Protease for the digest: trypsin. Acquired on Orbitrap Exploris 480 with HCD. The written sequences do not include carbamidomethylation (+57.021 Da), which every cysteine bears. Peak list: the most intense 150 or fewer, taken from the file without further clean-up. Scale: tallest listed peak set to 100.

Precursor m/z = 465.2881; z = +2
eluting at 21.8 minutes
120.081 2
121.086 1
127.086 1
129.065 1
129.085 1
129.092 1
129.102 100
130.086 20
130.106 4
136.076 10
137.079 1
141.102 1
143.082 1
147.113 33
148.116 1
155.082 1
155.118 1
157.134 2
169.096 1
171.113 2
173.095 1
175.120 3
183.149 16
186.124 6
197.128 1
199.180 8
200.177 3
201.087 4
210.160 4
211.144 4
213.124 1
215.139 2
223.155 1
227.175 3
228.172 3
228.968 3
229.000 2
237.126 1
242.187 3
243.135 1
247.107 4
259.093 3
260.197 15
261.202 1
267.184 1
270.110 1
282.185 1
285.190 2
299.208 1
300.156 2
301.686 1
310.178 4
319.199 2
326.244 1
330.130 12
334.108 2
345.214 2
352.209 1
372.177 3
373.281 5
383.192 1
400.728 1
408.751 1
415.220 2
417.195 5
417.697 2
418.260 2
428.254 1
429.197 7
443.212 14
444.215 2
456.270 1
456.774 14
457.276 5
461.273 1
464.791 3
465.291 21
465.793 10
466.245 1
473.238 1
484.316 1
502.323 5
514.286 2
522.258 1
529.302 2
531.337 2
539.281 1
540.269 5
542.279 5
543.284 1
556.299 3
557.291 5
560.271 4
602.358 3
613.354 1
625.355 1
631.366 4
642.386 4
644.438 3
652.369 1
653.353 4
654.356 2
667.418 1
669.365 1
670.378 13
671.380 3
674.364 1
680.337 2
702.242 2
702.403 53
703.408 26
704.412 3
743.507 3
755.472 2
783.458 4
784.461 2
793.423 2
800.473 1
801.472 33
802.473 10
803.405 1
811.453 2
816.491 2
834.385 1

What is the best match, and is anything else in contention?
KVAEEIIK (0.99)

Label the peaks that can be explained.
129.102 [y1-H2O+], 130.086 [y1-NH3+], 130.106 [y1-H2O+ 13C], 147.113 [y1+], 148.116 [y1+ 13C], 171.113 [VA internal], 199.180 [II-CO internal], 200.177 [a2+], 201.087 [AE internal], 210.160 [b2-H2O+], 211.144 [b2-NH3+], 215.139 [EI-CO internal], 227.175 [II internal], 228.172 [b2+], 242.187 [y2-H2O+], 243.135 [EI internal], 259.093 [EE internal], 260.197 [y2+], 261.202 [y2+ 13C], 282.185 [b3-NH3+], 299.208 [b3+], 300.156 [VAE internal], 330.130 [AEE internal], 372.177 [EEI internal], 373.281 [y3+], 428.254 [b4+], 429.197 [VAEE internal], 443.212 [AEEI internal], 444.215 [AEEI internal 13C], 456.774 [prec-NH3++], 457.276 [prec-NH3++ 13C], 484.316 [y4-H2O+], 502.323 [y4+], 539.281 [b5-H2O+], 540.269 [b5-NH3+], 557.291 [b5+], 613.354 [y5-H2O+], 631.366 [y5+], 642.386 [a6+], 652.369 [b6-H2O+], 653.353 [b6-NH3+], 654.356 [b6-NH3+ 13C], 670.378 [b6+], 671.380 [b6+ 13C], 702.403 [y6+], 703.408 [y6+ 13C], 704.412 [y6+ 13C2], 783.458 [b7+], 784.461 [b7+ 13C], 801.472 [y7+], 802.473 [y7+ 13C]

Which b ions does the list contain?
b2, b3, b4, b5, b6 and b7.

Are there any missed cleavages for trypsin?
Missed sites: 1, after K1.

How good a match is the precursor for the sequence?
+2.5 ppm, based on a calculated m/z of 465.2869.

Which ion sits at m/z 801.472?
The peak at m/z 801.472 comes from y7+, that is, the last 7 residues (VAEEIIK), charge 1+.